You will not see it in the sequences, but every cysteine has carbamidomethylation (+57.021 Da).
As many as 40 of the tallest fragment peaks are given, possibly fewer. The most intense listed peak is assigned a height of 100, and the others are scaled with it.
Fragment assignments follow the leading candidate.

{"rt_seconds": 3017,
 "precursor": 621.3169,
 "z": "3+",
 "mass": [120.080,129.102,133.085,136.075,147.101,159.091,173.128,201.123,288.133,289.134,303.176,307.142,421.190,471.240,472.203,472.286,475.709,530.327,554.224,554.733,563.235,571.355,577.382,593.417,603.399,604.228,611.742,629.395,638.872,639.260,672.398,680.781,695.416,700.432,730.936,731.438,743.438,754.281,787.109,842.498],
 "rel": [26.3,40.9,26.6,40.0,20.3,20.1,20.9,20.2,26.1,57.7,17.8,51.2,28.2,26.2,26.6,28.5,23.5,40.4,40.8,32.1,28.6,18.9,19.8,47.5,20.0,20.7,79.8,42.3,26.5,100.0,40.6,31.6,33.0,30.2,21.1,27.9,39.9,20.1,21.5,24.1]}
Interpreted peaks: imm. F at 120.08 | y9++ at 472.29 | y4 at 530.33 | y5 at 629.40 | y6 at 700.43
Sequence: DSHFIFGDAATAVIIER
Estimated confidence: 90%
Also possible: none
PTMs: none; Molecular formula: C84H128N22O26; Backbone bonds with an ion: 4 of 16; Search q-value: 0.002; Measured neutral mass: 1860.929 Da; Order not shown by the fragments: D1-D8, A9-T11, I14-R17

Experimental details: The protease used was trypsin. Instrument: LTQ Orbitrap Elite, HCD.